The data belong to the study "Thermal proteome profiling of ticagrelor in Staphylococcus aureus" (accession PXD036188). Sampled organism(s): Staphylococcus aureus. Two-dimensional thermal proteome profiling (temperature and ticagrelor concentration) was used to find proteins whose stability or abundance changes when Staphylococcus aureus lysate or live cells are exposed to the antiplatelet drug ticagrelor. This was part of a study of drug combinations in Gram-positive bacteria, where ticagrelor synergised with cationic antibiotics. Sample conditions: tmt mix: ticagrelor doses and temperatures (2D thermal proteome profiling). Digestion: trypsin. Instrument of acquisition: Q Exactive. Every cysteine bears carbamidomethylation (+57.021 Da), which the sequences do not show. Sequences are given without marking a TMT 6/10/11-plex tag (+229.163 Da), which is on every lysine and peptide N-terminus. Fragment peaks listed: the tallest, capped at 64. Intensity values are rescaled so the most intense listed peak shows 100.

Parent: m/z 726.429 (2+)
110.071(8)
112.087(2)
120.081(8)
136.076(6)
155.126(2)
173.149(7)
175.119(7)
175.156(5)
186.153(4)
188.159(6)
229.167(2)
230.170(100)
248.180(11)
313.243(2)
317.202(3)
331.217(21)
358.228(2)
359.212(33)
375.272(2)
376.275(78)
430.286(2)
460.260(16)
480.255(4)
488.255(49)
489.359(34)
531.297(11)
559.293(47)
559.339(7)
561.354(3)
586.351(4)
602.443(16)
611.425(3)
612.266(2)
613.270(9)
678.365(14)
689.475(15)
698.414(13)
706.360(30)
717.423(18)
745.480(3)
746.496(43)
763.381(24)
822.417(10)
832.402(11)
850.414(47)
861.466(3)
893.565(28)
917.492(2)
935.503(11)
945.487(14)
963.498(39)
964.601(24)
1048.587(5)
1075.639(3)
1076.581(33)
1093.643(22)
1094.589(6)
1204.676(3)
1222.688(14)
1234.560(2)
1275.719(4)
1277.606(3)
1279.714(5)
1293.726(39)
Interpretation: EEAFGSLIK [confident, 99%]
Elemental formula: C61[13C]8H112N12[15N]2O19; Explained intensity: 80%; Backbone bonds with an ion: 8 of 8; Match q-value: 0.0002; Neutral mass: 1450.843 Da
Fragment ions:
ion	m/z
tag ion	230.170
y(1)	376.275
b(2)	488.255
b(3)	559.293
b(6)	850.414
y(5)	746.496
b(7)	963.498
y(2)	489.359
b(1)	359.212
b(8)	1076.581
b(4)	706.360
y(6)	893.565
y(7)	964.601
b(5)	763.381
y(8)	1093.643
a(1)	331.217
p-H2O(2+)	717.423
y(3)	602.443
a(2)	460.260
y(4)	689.475
b(7)-H2O	945.487
a(4)	678.365
a(7)	935.503
b(6)-H2O	832.402
a(3)	531.297
a(6)	822.417
imm(F)	120.081
a(8)	1048.587
y(8)-H2O	1075.639